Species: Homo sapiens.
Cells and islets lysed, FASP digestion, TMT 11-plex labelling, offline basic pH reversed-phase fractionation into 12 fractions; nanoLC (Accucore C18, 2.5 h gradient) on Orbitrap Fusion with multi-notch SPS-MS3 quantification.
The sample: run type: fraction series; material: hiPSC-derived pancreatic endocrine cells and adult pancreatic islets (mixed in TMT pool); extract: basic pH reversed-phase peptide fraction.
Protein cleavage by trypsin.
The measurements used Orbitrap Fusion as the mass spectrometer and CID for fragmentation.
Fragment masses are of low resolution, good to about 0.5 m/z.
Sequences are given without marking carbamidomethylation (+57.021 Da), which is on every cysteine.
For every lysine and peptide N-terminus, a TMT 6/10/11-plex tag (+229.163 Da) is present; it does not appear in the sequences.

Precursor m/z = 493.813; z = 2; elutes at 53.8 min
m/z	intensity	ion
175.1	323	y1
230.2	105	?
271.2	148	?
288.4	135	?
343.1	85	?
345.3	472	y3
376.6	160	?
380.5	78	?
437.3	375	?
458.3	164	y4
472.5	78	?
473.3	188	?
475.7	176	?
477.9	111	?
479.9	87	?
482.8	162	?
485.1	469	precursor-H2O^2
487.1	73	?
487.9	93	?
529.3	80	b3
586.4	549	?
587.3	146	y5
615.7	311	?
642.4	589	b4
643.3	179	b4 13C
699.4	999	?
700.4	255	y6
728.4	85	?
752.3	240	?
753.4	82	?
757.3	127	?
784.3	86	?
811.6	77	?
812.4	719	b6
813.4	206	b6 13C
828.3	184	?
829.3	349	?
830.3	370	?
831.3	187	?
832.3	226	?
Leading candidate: GIELAVR (0.75); or another sequence or form (0.25)